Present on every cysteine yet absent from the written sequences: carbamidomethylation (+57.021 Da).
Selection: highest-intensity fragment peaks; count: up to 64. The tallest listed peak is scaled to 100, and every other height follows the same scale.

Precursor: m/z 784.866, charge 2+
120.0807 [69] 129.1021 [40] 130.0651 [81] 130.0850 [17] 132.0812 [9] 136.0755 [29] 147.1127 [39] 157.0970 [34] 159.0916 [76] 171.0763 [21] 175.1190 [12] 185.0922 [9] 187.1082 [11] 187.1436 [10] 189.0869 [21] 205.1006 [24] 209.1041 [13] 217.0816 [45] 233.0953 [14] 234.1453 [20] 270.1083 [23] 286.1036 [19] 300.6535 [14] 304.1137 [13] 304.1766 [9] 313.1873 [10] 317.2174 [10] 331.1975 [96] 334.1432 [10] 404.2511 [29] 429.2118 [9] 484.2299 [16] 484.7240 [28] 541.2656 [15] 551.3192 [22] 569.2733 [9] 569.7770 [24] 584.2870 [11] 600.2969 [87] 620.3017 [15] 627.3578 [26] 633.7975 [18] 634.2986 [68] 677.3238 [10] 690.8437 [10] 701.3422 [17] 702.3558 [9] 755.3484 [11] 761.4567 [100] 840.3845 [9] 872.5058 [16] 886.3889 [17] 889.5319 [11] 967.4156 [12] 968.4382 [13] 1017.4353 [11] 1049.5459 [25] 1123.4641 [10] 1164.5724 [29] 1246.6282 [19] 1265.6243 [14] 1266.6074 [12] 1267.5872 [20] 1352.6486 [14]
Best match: TDSTDCQPLFSGLK, 0.99
Formula: C66H105N17O25S
Source protein: Apolipoprotein Ba (apoba, A0A8C4DSJ0)
Residues the ladder does not order: T1-D2, C6-Q7, P8-L9, G12-L13
Peaks accounted for:
m/z 147.11: y1
m/z 317.22: y3
m/z 404.25: y4
m/z 551.32: y5
m/z 761.46: y7
m/z 1049.55: y9
m/z 1164.57: y10
m/z 1265.62: y11
m/z 1352.65: y12
m/z 217.08: b2
m/z 304.11: b3
m/z 129.10: y1-18
m/z 130.09: y1-17
m/z 286.10: b3-18
m/z 189.09: a2
m/z 120.08: imm. F

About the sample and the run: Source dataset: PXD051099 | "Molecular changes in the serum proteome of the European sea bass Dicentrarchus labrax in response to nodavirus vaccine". Source organism: Dicentrarchus labrax. The peptides result from digestion with trypsin. The experiment used Orbitrap Exploris 480 as its mass spectrometer.